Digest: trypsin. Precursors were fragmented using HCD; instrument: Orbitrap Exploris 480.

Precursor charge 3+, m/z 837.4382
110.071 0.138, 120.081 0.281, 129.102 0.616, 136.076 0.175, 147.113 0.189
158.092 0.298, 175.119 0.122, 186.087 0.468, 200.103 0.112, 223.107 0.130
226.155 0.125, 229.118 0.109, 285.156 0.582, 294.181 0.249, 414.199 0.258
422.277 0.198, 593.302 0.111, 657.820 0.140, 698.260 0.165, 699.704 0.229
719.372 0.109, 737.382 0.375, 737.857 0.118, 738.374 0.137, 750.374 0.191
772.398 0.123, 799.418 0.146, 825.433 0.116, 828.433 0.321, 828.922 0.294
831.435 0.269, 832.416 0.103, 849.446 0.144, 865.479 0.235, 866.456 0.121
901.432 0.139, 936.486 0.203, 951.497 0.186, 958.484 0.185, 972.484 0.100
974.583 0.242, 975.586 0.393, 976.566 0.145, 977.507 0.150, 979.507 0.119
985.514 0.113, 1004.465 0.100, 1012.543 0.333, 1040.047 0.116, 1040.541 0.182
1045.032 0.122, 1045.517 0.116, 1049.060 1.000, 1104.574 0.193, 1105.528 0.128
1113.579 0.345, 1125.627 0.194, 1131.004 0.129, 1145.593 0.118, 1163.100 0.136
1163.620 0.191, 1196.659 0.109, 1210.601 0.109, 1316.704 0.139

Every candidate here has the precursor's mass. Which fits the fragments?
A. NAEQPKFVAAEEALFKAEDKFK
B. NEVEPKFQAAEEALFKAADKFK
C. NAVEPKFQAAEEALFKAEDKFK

C; NAVEPKFQAAEEALFKAEDKFK.

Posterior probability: 99%
Fragment annotation: 147.11: y1 +K; 294.18: y2 +F; 422.28: y3 +K; 737.38: y6 +AED; 865.48: y7 +K; 1012.54: y8 +F; 1125.63: y9 +L; 1196.66: y10 +A; 936.49: y16^2+; 1049.06: y18^2+ +PK; 1113.58: y19^2+ +E; 1163.10: y20^2+ +V; 799.42: y21^3+ +A; 186.09: b2 +NA; 285.16: b3 +V; 414.20: b4 +E; 985.51: b9; 593.30: b11^2+ +AE; 657.82: b12^2+ +E; 129.10: y1-18; 719.37: y6-18; 1040.05: y18-18^2+; 1040.54: y18-17^2+; 1104.57: y19-18^2+; 158.09: a2; 831.44: precursor-18^3+; 200.10: internal QA; 226.16: internal PK; 229.12: internal VE; 120.08: immonium F